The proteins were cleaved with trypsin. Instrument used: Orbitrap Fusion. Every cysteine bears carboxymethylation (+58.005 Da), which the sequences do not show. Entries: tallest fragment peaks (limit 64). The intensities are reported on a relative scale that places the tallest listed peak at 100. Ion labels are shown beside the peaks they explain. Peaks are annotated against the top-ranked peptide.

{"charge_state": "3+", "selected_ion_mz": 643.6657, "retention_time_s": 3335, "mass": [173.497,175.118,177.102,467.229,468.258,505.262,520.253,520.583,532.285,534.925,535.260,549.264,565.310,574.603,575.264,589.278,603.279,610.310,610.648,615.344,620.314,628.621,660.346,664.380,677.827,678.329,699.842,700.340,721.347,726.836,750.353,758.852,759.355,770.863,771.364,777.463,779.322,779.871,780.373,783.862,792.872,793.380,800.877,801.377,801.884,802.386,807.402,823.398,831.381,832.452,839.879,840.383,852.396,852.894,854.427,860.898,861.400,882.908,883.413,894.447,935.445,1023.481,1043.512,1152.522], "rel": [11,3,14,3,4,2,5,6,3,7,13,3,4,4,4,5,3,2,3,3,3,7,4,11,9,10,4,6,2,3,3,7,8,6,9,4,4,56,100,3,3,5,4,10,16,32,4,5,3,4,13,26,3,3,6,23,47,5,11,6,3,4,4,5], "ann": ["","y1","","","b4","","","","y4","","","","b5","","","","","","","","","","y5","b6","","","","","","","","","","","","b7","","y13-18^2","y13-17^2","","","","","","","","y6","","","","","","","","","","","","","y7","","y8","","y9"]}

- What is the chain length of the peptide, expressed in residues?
  Residues: 16.

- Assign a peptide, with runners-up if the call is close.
    RVPDPVLEESFQQTQR	99%